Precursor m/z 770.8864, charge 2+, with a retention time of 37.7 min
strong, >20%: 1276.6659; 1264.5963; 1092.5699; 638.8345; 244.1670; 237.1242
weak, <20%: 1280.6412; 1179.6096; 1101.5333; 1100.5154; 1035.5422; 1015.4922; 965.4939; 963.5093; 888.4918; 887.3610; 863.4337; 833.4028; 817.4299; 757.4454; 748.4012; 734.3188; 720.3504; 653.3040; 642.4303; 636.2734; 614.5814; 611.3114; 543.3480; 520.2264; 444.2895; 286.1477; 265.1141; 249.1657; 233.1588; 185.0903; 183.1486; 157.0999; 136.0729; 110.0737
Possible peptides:
1. TYPSGFMDVVSIPK, 99%
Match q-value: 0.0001 | Measured neutral mass: 1539.758 Da
Assignments:
imm. Y 136.0729
int(PS) 185.0903
a2 237.1242
y2 244.1670
b2 265.1141
y4 444.2895
int(PSGFM) 520.2264
y5 543.3480
y12^2 638.8345
y6 642.4303
b6 653.3040
y7 757.4454
y8 888.4918
y9 1035.5422
y10 1092.5699
y11 1179.6096
y12 1276.6659

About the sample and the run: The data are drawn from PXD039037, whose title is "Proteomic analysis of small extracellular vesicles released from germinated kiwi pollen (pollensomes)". Sample from Actinidia chinensis. EVs pelleted by ultracentrifugation (100000 g) from germination medium, lysed in RIPA, S-trap trypsin digestion, RP-HPLC (C18 microflow) on TripleTOF 6600+, data-dependent acquisition (Top 30). Enzyme: trypsin. Acquisition instrument: TripleTOF 6600.